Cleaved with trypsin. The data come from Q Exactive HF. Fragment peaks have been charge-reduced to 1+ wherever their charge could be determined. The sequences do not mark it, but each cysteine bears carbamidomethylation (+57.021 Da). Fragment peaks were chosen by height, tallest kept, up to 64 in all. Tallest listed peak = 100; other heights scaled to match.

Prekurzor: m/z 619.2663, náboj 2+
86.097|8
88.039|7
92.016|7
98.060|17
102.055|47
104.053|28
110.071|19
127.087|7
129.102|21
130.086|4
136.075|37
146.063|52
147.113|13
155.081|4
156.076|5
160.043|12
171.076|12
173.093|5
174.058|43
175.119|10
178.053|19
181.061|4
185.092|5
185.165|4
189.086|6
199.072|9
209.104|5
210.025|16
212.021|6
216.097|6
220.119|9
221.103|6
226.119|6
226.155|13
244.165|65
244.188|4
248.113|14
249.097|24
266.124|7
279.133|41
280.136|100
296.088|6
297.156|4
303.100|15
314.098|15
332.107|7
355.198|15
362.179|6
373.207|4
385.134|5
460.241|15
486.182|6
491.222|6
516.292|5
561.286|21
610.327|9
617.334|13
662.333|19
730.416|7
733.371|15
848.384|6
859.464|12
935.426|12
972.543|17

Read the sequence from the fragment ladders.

The precursor is at m/z 619.2663, its charge is 2+, and its neutral mass is 1236.518 Da.

y ladder (C-terminus first), start = water + proton (19.018):
y1 147.113: +128.095 = K
y2 244.165: +97.052 = P
y3 373.207: +129.042 = E
y4 460.241: +87.034 = S
y5 561.286: +101.045 = T
y6 662.333: +101.047 = T
y7 733.371: +71.038 = A
y9 935.426: +202.055 = a gap, perhaps D + S
How far from the last y ion to MH+? 302.10 = a stretch that the mass alone does not identify

Beginning at a proton (1.007), read the b ions from the N-terminus:
b1 174.058: +173.051 = M with the terminal +42.01
b2 303.100: +129.042 = E

Putting the steps together: (+42.01)-ME[202.055]ATTSEPK. This is not a full sequence.

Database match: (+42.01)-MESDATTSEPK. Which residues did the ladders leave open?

The gap of 202.055 is SD, calculated 202.059.
Total: 1236.518 Da calculated, 1236.518 Da from the precursor.

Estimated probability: 99%
Fragment ions: 88.039: imm D, 102.055: imm E, 104.053: imm M, 129.102: y1-H2O, 130.086: y1-NH3, 146.063: a1, 147.113: y1, 174.058: b1, 226.155: y2-H2O, 244.165: y2, 303.100: b2, 314.098: ESD-H2O internal, 332.107: ESD internal, 355.198: y3-H2O, 373.207: y3, 460.241: y4, 561.286: y5, 662.333: y6, 733.371: y7, 935.426: y9